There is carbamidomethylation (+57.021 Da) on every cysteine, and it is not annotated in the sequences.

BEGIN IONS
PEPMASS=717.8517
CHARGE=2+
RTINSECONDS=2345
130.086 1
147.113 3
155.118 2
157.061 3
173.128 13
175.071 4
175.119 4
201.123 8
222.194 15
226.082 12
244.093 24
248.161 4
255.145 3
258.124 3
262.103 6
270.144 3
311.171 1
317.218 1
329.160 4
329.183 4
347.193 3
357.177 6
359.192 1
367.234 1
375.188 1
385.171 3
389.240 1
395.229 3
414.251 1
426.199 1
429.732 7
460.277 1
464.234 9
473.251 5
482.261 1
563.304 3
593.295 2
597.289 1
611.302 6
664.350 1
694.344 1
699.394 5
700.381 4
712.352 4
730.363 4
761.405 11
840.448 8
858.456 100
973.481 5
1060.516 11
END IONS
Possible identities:
#1 STSVSDPPTVSETK, 0.98
Modifications: none
Mass error: +0.2 ppm
Explained intensity: 63%
Species: Cajanus cajan
Observed mass: 1433.689 Da
Order not shown by the fragments: S1-V4, S11-E12
Peak labels: y1-17 130.086, y1 147.113, TV-28 internal 173.128, TV internal 201.123, y2 248.161, a4 347.193, b4-18 357.177, y3-18 359.192, b4 375.188, PPTV internal 395.229, y8^2 429.732, y4 464.234, PPTVS internal 482.261, y5 563.304, PPTVSE internal 611.302, y6 664.350, y7 761.405, y8-18 840.448, y8 858.456, y9 973.481, y10 1060.516

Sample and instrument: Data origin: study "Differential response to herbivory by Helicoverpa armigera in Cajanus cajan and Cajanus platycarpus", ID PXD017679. Species sampled: Cajanus cajan. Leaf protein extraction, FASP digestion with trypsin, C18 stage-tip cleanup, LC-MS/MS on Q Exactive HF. Conditions of this sample: material: leaf. Protein cleavage by trypsin. Instrument = Q Exactive HF.